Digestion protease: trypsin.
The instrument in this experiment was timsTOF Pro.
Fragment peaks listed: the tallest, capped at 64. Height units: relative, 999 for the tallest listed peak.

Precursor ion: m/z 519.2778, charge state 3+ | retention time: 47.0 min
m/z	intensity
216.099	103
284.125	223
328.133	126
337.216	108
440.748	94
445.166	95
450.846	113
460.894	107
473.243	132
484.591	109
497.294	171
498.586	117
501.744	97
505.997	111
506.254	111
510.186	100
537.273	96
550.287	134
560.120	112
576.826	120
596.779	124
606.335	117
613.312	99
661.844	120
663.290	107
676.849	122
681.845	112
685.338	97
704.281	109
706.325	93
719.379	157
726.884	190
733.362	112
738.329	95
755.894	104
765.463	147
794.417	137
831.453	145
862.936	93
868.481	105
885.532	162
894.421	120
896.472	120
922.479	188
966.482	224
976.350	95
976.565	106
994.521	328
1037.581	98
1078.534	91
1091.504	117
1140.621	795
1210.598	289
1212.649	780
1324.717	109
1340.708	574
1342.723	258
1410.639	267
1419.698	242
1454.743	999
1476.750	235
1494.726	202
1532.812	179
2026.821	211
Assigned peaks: 765.463 [y6], 440.748 [y7++], 497.294 [y8++], 1140.621 [y9], 606.335 [y10++], 1340.708 [y11], 1454.743 [y12], 216.099 [b2], 976.565 [y8-NH3], 719.379 [y12-NH3++], 596.779 [b10-NH3++]
Proposed peptide: TNEAFIDRVYTVK
Assignment confidence: 0.99
Modified residues: none
Chemical formula: C70H110N18O22
Precursor error: +4.7 ppm
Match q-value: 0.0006
Measured neutral mass: 1554.812 Da